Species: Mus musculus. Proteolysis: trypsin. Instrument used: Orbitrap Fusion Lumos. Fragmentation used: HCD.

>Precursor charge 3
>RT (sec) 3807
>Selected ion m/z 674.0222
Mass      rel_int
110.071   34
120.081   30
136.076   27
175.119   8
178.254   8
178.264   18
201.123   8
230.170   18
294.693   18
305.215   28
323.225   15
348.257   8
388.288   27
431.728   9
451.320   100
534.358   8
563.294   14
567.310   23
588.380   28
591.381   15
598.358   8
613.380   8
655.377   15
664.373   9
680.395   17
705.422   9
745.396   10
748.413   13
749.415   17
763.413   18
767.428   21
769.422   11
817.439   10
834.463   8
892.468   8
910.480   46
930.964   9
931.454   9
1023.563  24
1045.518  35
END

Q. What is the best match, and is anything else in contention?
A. [+304.2071]-FDLSYDLNC[+57.0215]HK[+304.2071]
Estimated confidence: 99%

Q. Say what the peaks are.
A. 110.071 = Imm-H | 120.081 = Imm-F | 136.076 = Imm-Y | 201.123 = internal LS | 294.693 = y2^2 | 305.215 = whole tag | 431.728 = y4^2 | 451.320 = y1 | 567.310 = b2 | 588.380 = y2 | 680.395 = b3 | 748.413 = y3 | 749.415 = b4-18 | 767.428 = b4 | 1045.518 = b6

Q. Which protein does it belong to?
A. Mitofusin-1 (Mfn1, Q811U4), residues 501 to 511.

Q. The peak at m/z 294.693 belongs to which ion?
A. The peak at m/z 294.693 comes from y2^2, that is, the last 2 residues (HK), charge 2+.

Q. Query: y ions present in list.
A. y1, y2, y3 and y4.